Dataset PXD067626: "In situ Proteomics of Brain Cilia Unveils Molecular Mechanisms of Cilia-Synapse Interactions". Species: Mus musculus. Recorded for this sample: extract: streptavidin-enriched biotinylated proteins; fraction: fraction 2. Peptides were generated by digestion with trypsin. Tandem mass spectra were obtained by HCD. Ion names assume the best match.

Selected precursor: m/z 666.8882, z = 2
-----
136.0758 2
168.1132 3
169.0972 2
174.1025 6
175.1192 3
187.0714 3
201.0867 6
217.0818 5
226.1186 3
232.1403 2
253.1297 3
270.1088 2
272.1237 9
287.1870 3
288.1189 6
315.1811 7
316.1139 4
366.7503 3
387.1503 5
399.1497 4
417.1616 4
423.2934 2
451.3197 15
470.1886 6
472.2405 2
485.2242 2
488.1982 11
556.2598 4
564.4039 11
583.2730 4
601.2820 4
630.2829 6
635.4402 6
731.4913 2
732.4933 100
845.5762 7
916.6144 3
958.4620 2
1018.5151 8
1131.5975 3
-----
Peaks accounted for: 451.3197 -> y1 +K(+304.21) | 564.4039 -> y2 +L | 635.4402 -> y3 +A | 732.4933 -> y4 +P | 845.5762 -> y5 +L | 423.2934 -> y5++ | 916.6144 -> y6 +A | 217.0818 -> b2 +TD | 288.1189 -> b3 +A | 417.1616 -> b4 +E | 488.1982 -> b5 +A | 601.2820 -> b6 +L | 270.1088 -> b3-H2O | 399.1497 -> b4-H2O | 470.1886 -> b5-H2O | 583.2730 -> b6-H2O | 169.0972 -> int PA | 187.0714 -> int DA | 201.0867 -> int AE | 272.1237 -> int AEA | 316.1139 -> int DAE | 387.1503 -> int DAEA
ID: TDAEALPALK(+304.21) [99%]
Modifications: a TMTpro tag on K10 | Chemical formula: C53[13C]7H102N12[15N]2O19 | Theoretical neutral mass: 1331.7621 Da | Measured neutral mass: 1331.762 Da